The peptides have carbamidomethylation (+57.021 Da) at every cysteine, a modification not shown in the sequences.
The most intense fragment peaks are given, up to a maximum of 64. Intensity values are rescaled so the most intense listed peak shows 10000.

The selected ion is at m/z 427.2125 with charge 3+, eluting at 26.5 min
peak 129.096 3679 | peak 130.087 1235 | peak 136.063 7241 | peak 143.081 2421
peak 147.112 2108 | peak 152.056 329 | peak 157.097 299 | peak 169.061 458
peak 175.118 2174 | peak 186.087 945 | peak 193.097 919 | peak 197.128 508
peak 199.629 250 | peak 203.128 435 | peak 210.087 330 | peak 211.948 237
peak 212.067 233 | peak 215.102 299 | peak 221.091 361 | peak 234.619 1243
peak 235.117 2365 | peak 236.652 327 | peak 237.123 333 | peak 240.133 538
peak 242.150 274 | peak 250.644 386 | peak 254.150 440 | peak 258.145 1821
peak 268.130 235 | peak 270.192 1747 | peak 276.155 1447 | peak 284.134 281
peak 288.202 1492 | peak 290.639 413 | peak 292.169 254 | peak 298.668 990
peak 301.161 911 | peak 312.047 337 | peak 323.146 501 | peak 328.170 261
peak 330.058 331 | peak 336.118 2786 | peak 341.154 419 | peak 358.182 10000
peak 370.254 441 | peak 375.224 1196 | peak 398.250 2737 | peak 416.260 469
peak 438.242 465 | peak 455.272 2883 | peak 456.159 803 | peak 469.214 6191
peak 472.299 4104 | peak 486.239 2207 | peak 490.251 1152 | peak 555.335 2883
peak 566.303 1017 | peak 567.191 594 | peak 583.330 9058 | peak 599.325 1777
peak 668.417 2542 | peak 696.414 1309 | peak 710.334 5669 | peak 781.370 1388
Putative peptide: RLQGQLQGGS(+79.97)R
Estimated confidence: 0.99
Molecular formula: C48H87N20O19P; Cleavages seen: 7 of 10; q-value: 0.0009; From protein: Conserved oligomeric Golgi complex subunit 5 (COG5, Q9UP83); Position in protein: 188-198; Organism: Homo sapiens; Observed mass: 1278.616 Da
Identified fragments:
- y1, 175.118
- y4, 456.159
- b2, 270.192
- b3, 398.250
- b3 2+, 199.629
- b4, 455.272
- b5, 583.330
- b5 2+, 292.169
- b6, 696.414
- y3-H3PO4, 301.161
- y4-H3PO4, 358.182
- y5-H3PO4, 486.239
- y5-NH3, 567.191
- y6-H3PO4, 599.325
- b4-NH3, 438.242
- b5-NH3, 566.303
- a3, 370.254
- a5, 555.335
- a6, 668.417

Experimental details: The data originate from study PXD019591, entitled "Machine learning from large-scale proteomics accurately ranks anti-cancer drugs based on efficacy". Sample source (organism): Homo sapiens. Recorded for this sample: material: cancer cell line. The digesting enzyme was trypsin. The peptides were measured on Q Exactive Plus.